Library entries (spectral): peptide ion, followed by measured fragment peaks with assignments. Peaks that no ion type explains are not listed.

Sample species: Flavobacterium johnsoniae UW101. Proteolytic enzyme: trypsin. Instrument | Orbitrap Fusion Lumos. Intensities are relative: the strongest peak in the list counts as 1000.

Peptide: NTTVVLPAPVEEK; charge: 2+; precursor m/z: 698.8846
* [129.102:143] "y(1)-H2O"
* [188.102:138] "a(2)"
* [201.122:187] "internal TV"
* [216.097:351] "b(2)"
* [299.134:453] "b(3)-H2O"
* [317.144:137] "b(3)"
* [398.203:243] "b(4)-H2O"
* [455.213:143] "internal PVEE"
* [601.318:600] "y(5)"
* [769.407:1000] "y(7)"
* [882.492:469] "y(8)"
* [981.560:510] "y(9)"
* [1080.621:174] "y(10)"
Confidence: firm